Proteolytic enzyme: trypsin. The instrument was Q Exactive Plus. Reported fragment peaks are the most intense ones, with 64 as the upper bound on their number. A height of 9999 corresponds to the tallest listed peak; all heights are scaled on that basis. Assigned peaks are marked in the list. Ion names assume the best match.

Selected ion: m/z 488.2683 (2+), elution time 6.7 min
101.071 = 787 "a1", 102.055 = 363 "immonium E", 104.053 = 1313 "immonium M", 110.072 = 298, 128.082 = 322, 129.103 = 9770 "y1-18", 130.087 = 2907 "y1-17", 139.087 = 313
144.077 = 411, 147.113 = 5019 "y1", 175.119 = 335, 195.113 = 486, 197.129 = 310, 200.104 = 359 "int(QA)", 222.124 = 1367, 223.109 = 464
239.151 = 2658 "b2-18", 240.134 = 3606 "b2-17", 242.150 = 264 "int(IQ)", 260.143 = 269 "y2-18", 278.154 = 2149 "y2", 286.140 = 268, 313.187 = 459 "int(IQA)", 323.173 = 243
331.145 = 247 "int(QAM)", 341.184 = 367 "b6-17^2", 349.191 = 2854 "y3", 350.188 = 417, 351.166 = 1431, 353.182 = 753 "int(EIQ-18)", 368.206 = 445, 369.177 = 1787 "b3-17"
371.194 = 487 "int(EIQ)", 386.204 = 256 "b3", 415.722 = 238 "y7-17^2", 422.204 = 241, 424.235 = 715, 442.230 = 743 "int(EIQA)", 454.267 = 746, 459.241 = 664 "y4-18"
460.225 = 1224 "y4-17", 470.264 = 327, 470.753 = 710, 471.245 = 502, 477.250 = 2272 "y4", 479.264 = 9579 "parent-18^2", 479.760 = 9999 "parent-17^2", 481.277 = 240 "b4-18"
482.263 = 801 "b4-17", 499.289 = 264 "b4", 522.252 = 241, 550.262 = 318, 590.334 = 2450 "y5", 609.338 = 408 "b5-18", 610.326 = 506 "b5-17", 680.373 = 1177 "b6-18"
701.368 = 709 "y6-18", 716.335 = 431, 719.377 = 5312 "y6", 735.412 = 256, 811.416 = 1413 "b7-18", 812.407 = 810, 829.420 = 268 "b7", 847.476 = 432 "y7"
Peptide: QKEIQAMK
Assignment confidence: almost certain
Mods: none | Formula: C41H74N12O13S | Calculated monoisotopic mass: 974.5219 Da | Precursor mass error: +0.1 ppm | Bonds covered: 7 of 7 | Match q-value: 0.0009 | Precursor neutral mass: 974.522 Da